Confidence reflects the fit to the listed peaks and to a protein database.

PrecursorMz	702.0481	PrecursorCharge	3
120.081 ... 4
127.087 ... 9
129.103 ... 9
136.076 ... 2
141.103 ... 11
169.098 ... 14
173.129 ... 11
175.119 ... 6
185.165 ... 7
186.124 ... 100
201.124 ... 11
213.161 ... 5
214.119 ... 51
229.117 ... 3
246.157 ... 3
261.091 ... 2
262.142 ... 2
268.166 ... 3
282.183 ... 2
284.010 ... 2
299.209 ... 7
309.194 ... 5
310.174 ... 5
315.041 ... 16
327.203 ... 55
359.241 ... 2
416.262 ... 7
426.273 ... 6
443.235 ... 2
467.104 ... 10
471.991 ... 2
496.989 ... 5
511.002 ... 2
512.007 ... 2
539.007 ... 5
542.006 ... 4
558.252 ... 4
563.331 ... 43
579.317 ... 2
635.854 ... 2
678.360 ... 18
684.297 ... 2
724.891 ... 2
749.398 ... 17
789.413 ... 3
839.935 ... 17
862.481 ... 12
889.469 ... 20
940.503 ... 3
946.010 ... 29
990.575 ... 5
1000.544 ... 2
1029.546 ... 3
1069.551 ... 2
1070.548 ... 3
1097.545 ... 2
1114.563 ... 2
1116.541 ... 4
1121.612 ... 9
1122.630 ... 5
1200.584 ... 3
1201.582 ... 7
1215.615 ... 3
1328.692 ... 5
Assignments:
120.081  F immonium
173.129  internal VT-CO
175.119  y1
185.165  internal VL-CO
186.124  a2
201.124  internal VT
213.161  internal VL
214.119  b2
246.157  y2
299.209  a3
309.194  b3-H2O
310.174  b3-NH3
327.203  b3
359.241  y3
416.262  y4
426.273  b4
563.331  y5
678.360  y6
724.891  y13²⁺
749.398  y7
789.413  y14²⁺
839.935  y15²⁺
862.481  y8
889.469  y16²⁺
946.010  y17²⁺
990.575  y9
1114.563  b10
1121.612  y10
Top hit: NVLVTENNVMKIADFGLAR - confident, 99%
Modifications: none
Precursor error: +3.7 ppm
Intensity explained: 74%
Organism: Homo sapiens
Measured neutral mass: 2103.122 Da

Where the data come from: Material from Homo sapiens was analysed. Digestion of the proteins employed trypsin. Fragmentation = HCD.